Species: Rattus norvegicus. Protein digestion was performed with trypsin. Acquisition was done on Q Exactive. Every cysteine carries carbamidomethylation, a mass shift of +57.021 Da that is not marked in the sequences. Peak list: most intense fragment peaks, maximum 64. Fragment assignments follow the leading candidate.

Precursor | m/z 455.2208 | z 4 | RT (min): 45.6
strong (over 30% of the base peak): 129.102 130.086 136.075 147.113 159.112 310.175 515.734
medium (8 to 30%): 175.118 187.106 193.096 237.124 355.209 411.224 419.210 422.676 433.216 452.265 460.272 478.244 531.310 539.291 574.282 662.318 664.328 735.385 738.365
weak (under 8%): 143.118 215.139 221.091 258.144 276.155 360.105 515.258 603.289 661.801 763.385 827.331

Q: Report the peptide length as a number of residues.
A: Length: 15 residues.

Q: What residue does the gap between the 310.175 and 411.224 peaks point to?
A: The residue matching the gap of 101.049 is threonine (T), residue mass 101.048.

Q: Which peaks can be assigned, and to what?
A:
147.113: y1
310.175: y2
411.224: y3
574.282: y4
187.106: b2
515.258: b5
515.734: b9^2
129.102: y1-H2O
130.086: y1-NH3
159.112: a2
215.139: IT internal
136.075: immonium Y

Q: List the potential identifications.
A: SVGRDDREDITYTYK
Reliability: 99%

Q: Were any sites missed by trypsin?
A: 2 skipped, after R4 and R7.

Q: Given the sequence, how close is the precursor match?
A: theoretical_mz=455.2221; error=-2.8 ppm.